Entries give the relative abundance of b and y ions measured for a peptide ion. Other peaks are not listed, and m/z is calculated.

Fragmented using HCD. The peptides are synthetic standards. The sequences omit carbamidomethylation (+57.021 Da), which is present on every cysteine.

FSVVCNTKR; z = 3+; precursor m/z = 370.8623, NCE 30
pic 175.119 / 44 y1
pic 235.108 / 8 b2
pic 303.214 / 5 y2
pic 339.671 / 26 y5²⁺
pic 389.205 / 30 y6²⁺
pic 404.262 / 10 y3
pic 438.740 / 15 y7²⁺
pic 482.256 / 10 y8²⁺
pic 518.305 / 41 y4
pic 678.335 / 100 y5
pic 777.404 / 53 y6

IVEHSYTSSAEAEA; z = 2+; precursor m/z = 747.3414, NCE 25
pic 219.098 / 26 y2
pic 290.135 / 23 y3
pic 419.177 / 10 y4
pic 538.256 / 21 b10²⁺
pic 602.778 / 100 b11²⁺
pic 638.296 / 45 b12²⁺
pic 702.818 / 24 b13²⁺
pic 729.357 / 59 b6
pic 830.404 / 18 b7
pic 917.436 / 10 b8
pic 1004.468 / 16 b9
pic 1075.505 / 27 b10
pic 1204.548 / 65 b11
pic 1275.585 / 50 b12

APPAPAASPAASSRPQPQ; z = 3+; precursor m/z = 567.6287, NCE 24
pic 147.076 / 44 y1
pic 169.097 / 27 b2
pic 244.129 / 100 y2
pic 266.150 / 8 b3
pic 337.187 / 21 b4
pic 372.188 / 5 y3
pic 435.725 / 6 y8²⁺
pic 469.241 / 10 y4
pic 519.770 / 45 y10²⁺
pic 563.286 / 6 y11²⁺
pic 576.314 / 13 b7
pic 616.823 / 13 b14²⁺
pic 625.342 / 7 y5
pic 663.346 / 37 b8
pic 665.349 / 4 b15²⁺
pic 682.849 / 17 y14²⁺
pic 712.374 / 19 y6
pic 729.378 / 70 b16²⁺
pic 766.894 / 24 y16²⁺
pic 777.905 / 11 b17²⁺
pic 799.406 / 33 y7
pic 831.436 / 17 b10
pic 870.443 / 24 y8
pic 902.473 / 6 b11
pic 941.480 / 5 y9
pic 1038.533 / 6 y10

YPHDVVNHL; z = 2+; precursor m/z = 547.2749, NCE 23
pic 261.123 / 3 b2
pic 269.161 / 2 y2
pic 398.182 / 3 b3
pic 417.217 / 100 y7²⁺
pic 465.743 / 14 y8²⁺
pic 481.728 / 9 b8²⁺
pic 513.209 / 2 b4
pic 581.341 / 2 y5
pic 696.367 / 3 y6
pic 825.389 / 3 b7
pic 833.426 / 7 y7

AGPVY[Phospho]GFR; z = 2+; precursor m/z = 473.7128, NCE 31
pic 129.066 / 3 b2
pic 175.119 / 3 y1
pic 226.119 / 3 b3
pic 322.187 / 1 y2
pic 361.157 / 2 y5²⁺
pic 379.209 / 9 y3
pic 409.683 / 100 y6²⁺
pic 438.194 / 16 y7²⁺
pic 622.238 / 40 y4
pic 721.307 / 25 y5
pic 818.360 / 9 y6
pic 875.381 / 3 y7

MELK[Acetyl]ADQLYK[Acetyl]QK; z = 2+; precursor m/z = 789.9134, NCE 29
pic 147.113 / 11 y1
pic 261.090 / 83 b2
pic 275.171 / 20 y2
pic 374.174 / 19 b3
pic 445.277 / 50 y3
pic 544.280 / 16 b4
pic 603.330 / 10 y9²⁺
pic 608.340 / 43 y4
pic 615.317 / 7 b5
pic 659.872 / 13 y10²⁺
pic 721.424 / 19 y5
pic 730.344 / 4 b6
pic 849.483 / 17 y6
pic 858.403 / 4 b7
pic 964.510 / 54 y7
pic 971.487 / 5 b8
pic 1035.547 / 100 y8
pic 1205.652 / 35 y9
pic 1318.737 / 18 y10

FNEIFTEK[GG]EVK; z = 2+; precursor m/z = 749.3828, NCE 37
pic 147.113 / 10 y1
pic 246.181 / 9 y2
pic 262.119 / 100 b2
pic 375.224 / 8 y3
pic 391.161 / 67 b3
pic 497.764 / 1 y7²⁺
pic 504.245 / 3 b4
pic 617.362 / 31 y4
pic 746.404 / 18 y5
pic 847.452 / 39 y6
pic 994.520 / 67 y7
pic 1107.604 / 16 y8
pic 1236.647 / 7 y9
pic 1350.690 / 1 y10

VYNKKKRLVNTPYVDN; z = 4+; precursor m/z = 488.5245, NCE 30
pic 133.061 / 67 y1
pic 248.088 / 25 y2
pic 263.139 / 6 b2
pic 347.156 / 2 y3
pic 377.182 / 3 b3
pic 448.942 / 25 b11³⁺
pic 481.293 / 52 b12³⁺
pic 535.647 / 13 b13³⁺
pic 565.364 / 2 b9²⁺
pic 568.670 / 2 b14³⁺
pic 607.012 / 6 b15³⁺
pic 622.385 / 8 b10²⁺
pic 672.909 / 91 b11²⁺
pic 721.436 / 15 b12²⁺
pic 802.967 / 100 b13²⁺
pic 852.501 / 6 b14²⁺

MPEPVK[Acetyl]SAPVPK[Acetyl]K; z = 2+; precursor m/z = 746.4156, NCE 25
pic 147.113 / 7 y1
pic 229.101 / 8 b2
pic 317.218 / 4 y2
pic 358.143 / 34 b3
pic 414.271 / 100 y3
pic 455.196 / 1 b4
pic 469.787 / 2 y8²⁺
pic 490.250 / 1 b9²⁺
pic 519.321 / 1 y9²⁺
pic 554.264 / 6 b5
pic 567.848 / 64 y10²⁺
pic 610.392 / 17 y5
pic 632.369 / 13 y11²⁺
pic 673.363 / 1 b12²⁺
pic 680.895 / 42 y12²⁺
pic 681.429 / 13 y6
pic 724.370 / 13 b6
pic 768.461 / 21 y7
pic 811.402 / 5 b7
pic 882.439 / 12 b8
pic 938.567 / 11 y8
pic 979.492 / 2 b9
pic 1037.635 / 3 y9
pic 1078.560 / 56 b10
pic 1134.688 / 42 y10
pic 1263.731 / 9 y11
pic 1345.718 / 5 b12
pic 1360.783 / 4 y12

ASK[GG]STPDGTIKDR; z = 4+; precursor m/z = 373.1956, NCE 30
pic 159.076 / 8 b2
pic 175.119 / 38 y1
pic 266.166 / 5 y4²⁺
pic 290.146 / 12 y2
pic 301.163 / 17 y8³⁺
pic 345.201 / 24 y6²⁺
pic 401.214 / 8 b3
pic 402.714 / 28 y7²⁺
pic 418.241 / 28 y3
pic 451.241 / 100 y8²⁺
pic 501.764 / 7 y9²⁺
pic 531.325 / 19 y4
pic 545.280 / 4 y10²⁺
pic 632.373 / 7 y5
pic 689.394 / 44 y6
pic 804.421 / 44 y7
pic 901.474 / 12 y8

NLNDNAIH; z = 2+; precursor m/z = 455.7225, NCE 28
pic 156.077 / 52 y1
pic 228.134 / 27 b2
pic 269.161 / 18 y2
pic 340.198 / 8 y3
pic 342.177 / 2 b3
pic 398.701 / 5 y7²⁺
pic 454.241 / 13 y4
pic 569.268 / 24 y5
pic 683.311 / 100 y6
pic 796.395 / 5 y7

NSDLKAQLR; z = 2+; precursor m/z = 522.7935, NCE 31
pic 175.119 / 24 y1
pic 202.082 / 50 b2
pic 288.203 / 8 y2
pic 308.200 / 7 y5²⁺
pic 317.109 / 46 b3
pic 364.742 / 34 y6²⁺
pic 416.262 / 19 y3
pic 422.256 / 37 y7²⁺
pic 430.193 / 11 b4
pic 465.772 / 53 y8²⁺
pic 487.299 / 100 y4
pic 615.394 / 71 y5
pic 629.325 / 4 b6
pic 728.478 / 38 y6
pic 757.384 / 4 b7
pic 843.505 / 33 y7
pic 870.468 / 2 b8
pic 930.537 / 4 y8